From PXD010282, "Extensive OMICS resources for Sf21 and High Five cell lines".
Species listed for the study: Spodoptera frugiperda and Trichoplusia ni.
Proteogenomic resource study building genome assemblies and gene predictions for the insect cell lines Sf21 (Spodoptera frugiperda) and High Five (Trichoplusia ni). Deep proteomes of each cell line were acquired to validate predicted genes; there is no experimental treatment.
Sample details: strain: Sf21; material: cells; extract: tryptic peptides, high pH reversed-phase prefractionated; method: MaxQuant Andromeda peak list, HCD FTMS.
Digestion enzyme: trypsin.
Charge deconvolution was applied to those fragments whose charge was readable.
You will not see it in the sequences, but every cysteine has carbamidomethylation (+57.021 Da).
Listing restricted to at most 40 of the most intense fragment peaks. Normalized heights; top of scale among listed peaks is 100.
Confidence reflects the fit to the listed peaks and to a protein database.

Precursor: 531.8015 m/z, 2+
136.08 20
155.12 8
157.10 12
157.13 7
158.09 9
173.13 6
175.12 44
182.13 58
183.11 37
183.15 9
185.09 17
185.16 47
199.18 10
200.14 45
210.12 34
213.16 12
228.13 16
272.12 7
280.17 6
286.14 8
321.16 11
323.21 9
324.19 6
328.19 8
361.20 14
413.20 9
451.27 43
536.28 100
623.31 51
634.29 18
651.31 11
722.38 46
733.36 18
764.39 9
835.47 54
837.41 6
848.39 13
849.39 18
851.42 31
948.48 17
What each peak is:
imm. Y	136.08
int. VG	157.10
y1-17	158.09
y1	175.12
int. VI-28	185.16
a2	200.14
b2-18	210.12
int. VI	213.16
b2	228.13
int. VGD	272.12
int. GDL	286.14
y2-17	321.16
b3-18	323.21
b3-17	324.19
y3	451.27
y5	623.31
y6	722.38
y7	835.47
Suggested sequence: QVIVGDLYR (confident)
Elemental formula: C48H79N13O14
Matched intensity: 52%
Bonds covered: 5 of 8
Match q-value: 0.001
Species: Spodoptera frugiperda
Precursor neutral mass: 1061.588 Da